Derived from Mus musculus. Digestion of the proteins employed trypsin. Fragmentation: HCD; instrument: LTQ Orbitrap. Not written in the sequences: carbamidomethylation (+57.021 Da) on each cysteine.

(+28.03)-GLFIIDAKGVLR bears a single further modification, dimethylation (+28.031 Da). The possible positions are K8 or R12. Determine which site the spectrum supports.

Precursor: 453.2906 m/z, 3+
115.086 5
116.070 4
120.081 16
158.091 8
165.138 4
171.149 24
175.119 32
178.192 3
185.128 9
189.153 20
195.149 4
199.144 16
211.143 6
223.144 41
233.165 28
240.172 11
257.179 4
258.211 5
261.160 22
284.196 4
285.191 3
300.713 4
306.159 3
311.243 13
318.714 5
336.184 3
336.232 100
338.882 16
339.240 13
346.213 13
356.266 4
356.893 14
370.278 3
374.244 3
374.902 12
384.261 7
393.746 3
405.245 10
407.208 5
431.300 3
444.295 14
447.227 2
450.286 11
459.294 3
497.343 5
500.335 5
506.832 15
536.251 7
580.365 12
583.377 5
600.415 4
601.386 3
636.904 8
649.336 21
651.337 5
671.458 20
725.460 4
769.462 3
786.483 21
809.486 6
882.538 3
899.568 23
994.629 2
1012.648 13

Putting the modification on K8 matches y1 at 175.119 and y4 at 444.295; putting it on R12 does not. The modification resides on K8; written in full, (+28.03)-GLFIIDAK(+28.03)GVLR.

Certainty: very likely
Peak annotations:
y1: 175.119
y4: 444.295
y5: 600.415
y5++: 300.713
y6: 671.458
y6++: 336.232
y7: 786.483
y7++: 393.746
y8: 899.568
y8++: 450.286
y9: 1012.648
y9++: 506.832
y10++: 580.365
y11++: 636.904
b2: 199.144
b3: 346.213
b4: 459.294
y1-NH3: 158.091
y7-NH3: 769.462
y8-NH3: 882.538
y9-H2O: 994.629
b11-H2O++: 583.377
a2: 171.149
a4: 431.300
internal LF-CO: 233.165
internal LF: 261.160
internal AK(+28.03)G: 285.191
internal LFI: 374.244
internal AK(+28.03)GV: 384.261
F immonium: 120.081